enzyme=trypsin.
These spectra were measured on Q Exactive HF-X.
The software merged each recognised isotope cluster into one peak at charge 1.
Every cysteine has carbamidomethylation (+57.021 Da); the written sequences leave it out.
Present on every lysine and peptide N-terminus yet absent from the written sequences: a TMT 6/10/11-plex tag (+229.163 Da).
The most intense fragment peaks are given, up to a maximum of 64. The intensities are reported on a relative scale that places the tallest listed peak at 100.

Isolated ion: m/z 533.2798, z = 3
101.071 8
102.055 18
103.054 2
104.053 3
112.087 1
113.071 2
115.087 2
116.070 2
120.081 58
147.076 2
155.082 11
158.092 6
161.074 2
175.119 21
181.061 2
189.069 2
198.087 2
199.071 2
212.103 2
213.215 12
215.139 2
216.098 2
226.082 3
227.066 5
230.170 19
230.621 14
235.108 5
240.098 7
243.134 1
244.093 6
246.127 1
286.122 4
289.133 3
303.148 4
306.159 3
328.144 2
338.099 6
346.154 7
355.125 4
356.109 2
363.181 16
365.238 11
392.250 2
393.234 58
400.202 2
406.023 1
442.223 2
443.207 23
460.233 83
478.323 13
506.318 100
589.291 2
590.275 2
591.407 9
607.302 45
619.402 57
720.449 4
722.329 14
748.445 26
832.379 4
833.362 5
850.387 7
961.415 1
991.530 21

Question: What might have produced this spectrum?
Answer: YLLEQDFPGMR
Est. probability: 99%

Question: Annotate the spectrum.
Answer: 101.071 -> Imm-Q; 102.055 -> Imm-E; 104.053 -> Imm-M; 112.087 -> Imm-R-NH3; 120.081 -> Imm-F; 155.082 -> internal PG; 158.092 -> y1-NH3; 161.074 -> internal GM-CO; 175.119 -> y1; 189.069 -> internal GM; 215.139 -> internal LE-CO; 216.098 -> internal QD-CO; 230.170 -> whole tag; 230.621 -> y4^2+; 243.134 -> internal LE; 244.093 -> internal QD; 286.122 -> internal PGM; 289.133 -> y2-NH3; 306.159 -> y2; 346.154 -> y3-NH3; 363.181 -> y3; 365.238 -> a1; 393.234 -> b1; 442.223 -> y4-H2O; 443.207 -> y4-NH3; 460.233 -> y4; 478.323 -> a2; 506.318 -> b2; 590.275 -> y5-NH3; 591.407 -> a3; 607.302 -> y5; 619.402 -> b3; 720.449 -> a4; 722.329 -> y6; 748.445 -> b4; 832.379 -> y7-H2O; 833.362 -> y7-NH3; 850.387 -> y7; 961.415 -> y8-H2O; 991.530 -> b6

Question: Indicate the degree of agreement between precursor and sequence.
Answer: The calculated value is m/z 533.2797, and the resulting error is +0.2 ppm.

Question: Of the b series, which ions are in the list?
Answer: b1, b2, b3, b4 and b6.

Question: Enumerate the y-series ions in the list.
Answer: y1, y2, y3, y4, y5, y6 and y7.

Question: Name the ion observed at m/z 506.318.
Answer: That peak, m/z 506.318, is b2: the first 2 residues (YL), charge 1+.